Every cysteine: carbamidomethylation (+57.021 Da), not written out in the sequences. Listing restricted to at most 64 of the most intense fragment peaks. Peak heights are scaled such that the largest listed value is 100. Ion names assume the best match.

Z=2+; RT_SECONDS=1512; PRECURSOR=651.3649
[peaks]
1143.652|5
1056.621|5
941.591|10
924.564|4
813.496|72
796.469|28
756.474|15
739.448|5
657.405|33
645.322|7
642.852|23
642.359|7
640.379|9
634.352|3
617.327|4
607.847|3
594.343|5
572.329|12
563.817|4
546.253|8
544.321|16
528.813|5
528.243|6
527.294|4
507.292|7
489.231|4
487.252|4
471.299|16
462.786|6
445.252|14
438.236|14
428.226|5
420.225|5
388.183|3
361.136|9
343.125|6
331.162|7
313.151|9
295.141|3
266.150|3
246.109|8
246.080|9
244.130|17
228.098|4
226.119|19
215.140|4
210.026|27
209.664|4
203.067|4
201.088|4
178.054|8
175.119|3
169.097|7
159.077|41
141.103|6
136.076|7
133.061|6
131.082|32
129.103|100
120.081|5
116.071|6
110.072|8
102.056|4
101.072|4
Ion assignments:
- y(1), 133.06
- y(4), 445.25
- y(5), 544.32
- y(6), 657.41
- y(7), 756.47
- y(8), 813.50
- y(9), 941.59
- y(9)^2, 471.30
- y(10), 1056.62
- y(10)^2, 528.81
- y(11), 1143.65
- y(11)^2, 572.33
- y(12)^2, 607.85
- b(2), 159.08
- b(3), 246.11
- b(4), 361.14
- b(5), 489.23
- b(6), 546.25
- b(7), 645.32
- b(10)^2, 507.29
- y(4)-17, 428.23
- y(5)-17, 527.29
- y(6)-17, 640.38
- y(7)-17, 739.45
- y(8)-17, 796.47
- y(9)-17, 924.56
- y(9)-17^2, 462.79
- y(11)-17^2, 563.82
- b(3)-18, 228.10
- b(4)-18, 343.13
- b(6)-18, 528.24
- a(2), 131.08
- a(7), 617.33
- prec-18^2, 642.36
- prec-17^2, 642.85
- SD internal, 203.07
- DK internal, 244.13
- SDK-18 internal, 313.15
- SDK internal, 331.16
- SDKG internal, 388.18
Likeliest peptide: SASDKGVLVRVGN (very strong, 99%)
Molecular formula: C54H96N18O19 | Calculated monoisotopic mass: 1300.7099 Da | Precursor error: +4.1 ppm | Matched intensity: 65% | Precursor neutral mass: 1300.715 Da

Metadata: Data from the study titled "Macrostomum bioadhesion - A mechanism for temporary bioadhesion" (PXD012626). The sample is from Macrostomum lignano. Proteolysis: Lys-N. Fragmentation was carried out by HCD, with Q Exactive as the instrument.